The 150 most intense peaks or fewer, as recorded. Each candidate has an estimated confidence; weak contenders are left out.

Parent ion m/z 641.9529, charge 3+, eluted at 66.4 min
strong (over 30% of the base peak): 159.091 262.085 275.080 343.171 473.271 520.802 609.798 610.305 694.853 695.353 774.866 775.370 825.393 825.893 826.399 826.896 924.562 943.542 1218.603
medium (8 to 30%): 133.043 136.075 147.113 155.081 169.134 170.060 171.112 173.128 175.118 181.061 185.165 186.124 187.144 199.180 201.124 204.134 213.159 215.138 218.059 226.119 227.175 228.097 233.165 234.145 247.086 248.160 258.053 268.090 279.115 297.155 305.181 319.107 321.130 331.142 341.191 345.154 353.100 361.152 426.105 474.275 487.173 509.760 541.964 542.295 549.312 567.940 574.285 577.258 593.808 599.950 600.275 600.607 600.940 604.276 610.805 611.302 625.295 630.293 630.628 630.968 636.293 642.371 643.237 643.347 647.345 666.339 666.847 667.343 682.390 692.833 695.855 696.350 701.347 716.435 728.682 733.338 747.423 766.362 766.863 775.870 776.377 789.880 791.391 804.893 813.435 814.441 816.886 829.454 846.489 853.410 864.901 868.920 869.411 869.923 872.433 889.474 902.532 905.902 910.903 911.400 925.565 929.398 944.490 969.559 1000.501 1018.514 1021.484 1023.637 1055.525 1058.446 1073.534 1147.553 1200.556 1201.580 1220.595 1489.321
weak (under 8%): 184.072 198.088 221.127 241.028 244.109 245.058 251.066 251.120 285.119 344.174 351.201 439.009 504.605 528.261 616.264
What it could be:
  NC[Carbamidomethyl]TC[Carbamidomethyl]GLAEELEREQSK: fairly high, 90%
PTMs: carbamidomethylation on C2 and carbamidomethylation on C4; Formula: C75H126N24O31S2; Calculated mass: 1922.8462 Da; Precursor error: -4.9 ppm; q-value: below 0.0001; Protein's organism: Mus musculus; Observed mass: 1922.837 Da
Peak annotations: 825.393 = y(14)^2; 825.893 = y(14)^2 iso1; 694.853 = y(12)^2; 774.866 = y(13)^2; 695.353 = y(12)^2 iso1; 775.370 = y(13)^2 iso1; 275.080 = b(2); 609.798 = y(10)^2; 826.399 = y(14)^2 iso2; 610.305 = y(10)^2 iso1; 826.896 = y(14)^2 iso3; 1218.603 = y(10); 775.870 = y(13)^2 iso2; 147.113 = y(1); 695.855 = y(12)^2 iso2; 1147.553 = y(9); 776.377 = y(13)^2 iso3; 647.345 = y(5); 610.805 = y(10)^2 iso2; 1018.514 = y(8); 319.107 = internal-TC[Carbamidomethyl]G; 666.339 = y(11)^2; 234.145 = y(2); 331.142 = internal-C[Carbamidomethyl]GL; 574.285 = y(9)^2; 133.043 = imm C(cam); 666.847 = y(11)^2 iso1; 1000.501 = y(8)-H2O; 889.474 = y(7); 258.053 = b(2)-NH3; 509.760 = y(8)^2; 1201.580 = y(10)-NH3; 611.302 = y(10)^2 iso3; 247.086 = a(2); 816.886 = y(14)-NH3^2; 766.362 = y(13)-NH3^2; 766.863 = y(13)-NH3^2 iso1; 667.343 = y(11)^2 iso2

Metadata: The specimen is from Mus musculus. The proteins underwent trypsin digestion. Mass spectrometer: Q Exactive. Fragmentation method: HCD.